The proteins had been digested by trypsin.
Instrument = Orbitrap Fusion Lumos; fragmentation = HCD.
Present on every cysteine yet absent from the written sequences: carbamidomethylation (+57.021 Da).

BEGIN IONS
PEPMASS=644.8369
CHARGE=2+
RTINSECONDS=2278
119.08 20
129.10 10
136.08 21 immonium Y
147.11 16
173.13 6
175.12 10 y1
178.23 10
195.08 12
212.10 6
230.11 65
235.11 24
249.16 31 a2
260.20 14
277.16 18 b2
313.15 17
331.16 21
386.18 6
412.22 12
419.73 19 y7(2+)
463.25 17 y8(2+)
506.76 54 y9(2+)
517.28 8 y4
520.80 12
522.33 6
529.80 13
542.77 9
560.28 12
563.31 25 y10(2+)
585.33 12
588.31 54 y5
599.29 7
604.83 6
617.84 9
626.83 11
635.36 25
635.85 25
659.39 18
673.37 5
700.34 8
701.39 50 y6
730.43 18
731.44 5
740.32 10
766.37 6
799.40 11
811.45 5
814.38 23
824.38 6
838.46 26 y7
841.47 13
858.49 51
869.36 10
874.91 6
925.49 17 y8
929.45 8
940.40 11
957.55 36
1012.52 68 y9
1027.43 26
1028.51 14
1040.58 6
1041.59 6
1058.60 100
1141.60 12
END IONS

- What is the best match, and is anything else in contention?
  YLSSHIANVER
P(correct): 99%

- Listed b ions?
  b2.

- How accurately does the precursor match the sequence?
  theoretical_mz=644.8359; error=+1.6 ppm.

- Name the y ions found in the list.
  y1, y4, y5, y6, y7, y8, y9 and y10.

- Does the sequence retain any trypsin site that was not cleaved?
  None.